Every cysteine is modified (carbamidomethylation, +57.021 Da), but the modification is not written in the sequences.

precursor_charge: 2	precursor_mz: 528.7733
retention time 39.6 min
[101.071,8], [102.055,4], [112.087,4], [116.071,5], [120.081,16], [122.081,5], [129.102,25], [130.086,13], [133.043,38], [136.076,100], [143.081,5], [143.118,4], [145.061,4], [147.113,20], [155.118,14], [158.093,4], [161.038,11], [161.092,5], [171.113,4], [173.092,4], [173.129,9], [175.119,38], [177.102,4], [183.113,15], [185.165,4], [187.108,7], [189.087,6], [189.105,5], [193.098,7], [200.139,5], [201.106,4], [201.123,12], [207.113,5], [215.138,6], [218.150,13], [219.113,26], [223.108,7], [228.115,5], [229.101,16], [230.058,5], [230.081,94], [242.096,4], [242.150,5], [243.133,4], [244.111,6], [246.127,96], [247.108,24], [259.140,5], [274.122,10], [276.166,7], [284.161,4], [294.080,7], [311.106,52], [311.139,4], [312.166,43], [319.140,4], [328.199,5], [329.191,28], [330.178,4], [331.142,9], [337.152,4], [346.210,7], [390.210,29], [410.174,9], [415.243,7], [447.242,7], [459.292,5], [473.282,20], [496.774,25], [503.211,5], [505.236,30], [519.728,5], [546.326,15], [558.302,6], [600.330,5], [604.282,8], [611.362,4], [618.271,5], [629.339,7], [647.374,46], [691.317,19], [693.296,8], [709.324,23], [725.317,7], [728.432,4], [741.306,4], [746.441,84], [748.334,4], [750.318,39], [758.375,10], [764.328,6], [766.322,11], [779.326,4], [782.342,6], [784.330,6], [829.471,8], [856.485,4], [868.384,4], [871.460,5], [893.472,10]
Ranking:
* YM[+15.9949]VTSLQAK, 99%
Theoretical neutral mass: 1055.5321 Da | Explained intensity: 35% | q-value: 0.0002 | Protein match: Beta-amylase (AXG93_4346s1230, A0A176WRX4) | Position in protein: 208-216 | Species: Marchantia polymorpha | Neutral mass: 1055.532 Da
Fragment ions: 101.07 Imm-Q | 129.10 y1-H2O | 130.09 y1-NH3 | 136.08 Imm-Y | 147.11 y1 | 200.14 y2-H2O | 201.12 y2-NH3 | 218.15 y2 | 247.11 b2-CH4SO | 311.11 b2 | 328.20 y3-H2O | 346.21 y3 | 410.17 b3 | 415.24 y8-CH4SO++ | 447.24 y8++ | 459.29 y4 | 496.77 prec-CH4SO++ | 546.33 y5 | 647.37 y6 | 728.43 y7-H2O | 746.44 y7 | 893.47 y8

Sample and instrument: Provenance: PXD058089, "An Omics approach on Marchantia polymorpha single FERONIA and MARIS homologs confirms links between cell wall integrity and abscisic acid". The analysed material came from Marchantia polymorpha. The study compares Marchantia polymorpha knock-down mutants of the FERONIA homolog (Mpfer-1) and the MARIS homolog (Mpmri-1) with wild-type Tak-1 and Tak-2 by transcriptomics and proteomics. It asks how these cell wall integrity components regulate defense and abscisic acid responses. Recorded for this sample: run type: fraction series; material: thallus with rhizoids; pooled conditions: Tak-1, Tak-2, Mpfer-1, Mpmri-1; extract: strong cation exchange fractionation; fraction: SCX fraction 6. Protease used: trypsin. Fragmentation by HCD; spectra measured on Q Exactive Plus.